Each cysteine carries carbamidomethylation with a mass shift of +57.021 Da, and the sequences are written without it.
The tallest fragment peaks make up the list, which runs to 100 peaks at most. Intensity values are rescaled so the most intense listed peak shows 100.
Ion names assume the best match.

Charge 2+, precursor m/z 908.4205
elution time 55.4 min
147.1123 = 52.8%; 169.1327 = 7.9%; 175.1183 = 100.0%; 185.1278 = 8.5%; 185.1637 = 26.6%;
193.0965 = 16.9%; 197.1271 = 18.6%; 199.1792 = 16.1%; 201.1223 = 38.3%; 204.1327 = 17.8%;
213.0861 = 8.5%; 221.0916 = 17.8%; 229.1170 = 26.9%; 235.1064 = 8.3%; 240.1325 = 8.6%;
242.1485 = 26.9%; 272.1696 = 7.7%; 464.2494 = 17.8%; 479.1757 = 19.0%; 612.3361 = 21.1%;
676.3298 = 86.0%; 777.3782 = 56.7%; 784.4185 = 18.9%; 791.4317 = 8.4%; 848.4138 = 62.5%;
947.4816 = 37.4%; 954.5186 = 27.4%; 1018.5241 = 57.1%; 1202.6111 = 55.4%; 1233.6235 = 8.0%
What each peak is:
147.1123,y(1)
193.0965,a(2)
201.1223,internal-DL-CO
204.1327,y(2)
213.0861,internal-PD
221.0916,b(2)
229.1170,internal-DL
242.1485,internal-AVA
464.2494,y(4)
479.1757,internal-TDFD
612.3361,y(6)-CH4SO
676.3298,y(6)
777.3782,y(7)
784.4185,y(8)-CH4SO
848.4138,y(8)
947.4816,y(9)
954.5186,y(10)-CH4SO
1018.5241,y(10)
Rank 1: GYTDFDVAVATPDLM[Oxidation]GK, probable
Modifications: oxidation on M15
Monoisotopic mass: 1814.8397 Da
Precursor mass error: -7.3 ppm
Explained intensity: 69%
Measured neutral mass: 1814.826 Da

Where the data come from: Digested with trypsin. Acquired on Q Exactive HF.